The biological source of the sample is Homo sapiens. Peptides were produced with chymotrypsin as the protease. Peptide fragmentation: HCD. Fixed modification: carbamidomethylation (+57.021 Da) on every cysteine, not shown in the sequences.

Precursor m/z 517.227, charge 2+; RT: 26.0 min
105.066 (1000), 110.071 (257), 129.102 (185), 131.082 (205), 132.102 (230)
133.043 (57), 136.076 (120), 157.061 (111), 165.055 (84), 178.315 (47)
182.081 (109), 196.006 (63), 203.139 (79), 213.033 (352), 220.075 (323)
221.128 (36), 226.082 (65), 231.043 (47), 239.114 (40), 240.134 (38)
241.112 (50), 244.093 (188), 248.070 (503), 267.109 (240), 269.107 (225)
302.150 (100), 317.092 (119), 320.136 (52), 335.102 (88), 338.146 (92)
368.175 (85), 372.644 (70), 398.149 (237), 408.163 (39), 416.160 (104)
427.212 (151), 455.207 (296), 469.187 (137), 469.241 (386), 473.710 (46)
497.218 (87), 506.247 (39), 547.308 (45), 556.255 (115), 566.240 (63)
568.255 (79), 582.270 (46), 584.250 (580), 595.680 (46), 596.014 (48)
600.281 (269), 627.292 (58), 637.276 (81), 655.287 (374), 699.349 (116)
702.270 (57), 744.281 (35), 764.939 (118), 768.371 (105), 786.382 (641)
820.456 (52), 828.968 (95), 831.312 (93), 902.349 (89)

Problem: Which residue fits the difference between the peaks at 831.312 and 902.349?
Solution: The spacing of 71.037 matches alanine (A), whose residue mass is 71.037.

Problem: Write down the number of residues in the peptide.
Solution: Peptide length = 9 residues.

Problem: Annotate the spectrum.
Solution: y1 = 132.102, y2 = 203.139, y4 = 469.241, y5 = 600.281, y6 = 699.349, y7 = 786.382, y8^2 = 473.710, b2 = 248.070, b3 = 335.102, b6 = 702.270, b7 = 831.312, b7^2 = 416.160, b8 = 902.349, y5-H2O = 582.270, y7-H2O = 768.371, b3-H2O = 317.092, a2 = 220.075, internal HEA-H2O = 320.136, internal HEA = 338.146, internal VMH = 368.175, internal MHE = 398.149, internal SVMH = 455.207, internal MHEA = 469.187, internal VMHE = 497.218, immonium H = 110.071, immonium C(cam) = 133.043

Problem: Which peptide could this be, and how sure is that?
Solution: SCSVMHEAL
Conf.: almost certain, 99%

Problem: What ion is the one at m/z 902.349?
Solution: Peak m/z 902.349 -> b8: the first 8 residues (SCSVMHEA), charge 1+.

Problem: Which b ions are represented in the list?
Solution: b2, b3, b6, b7 and b8.

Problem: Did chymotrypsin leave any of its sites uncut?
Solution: No missed cleavages.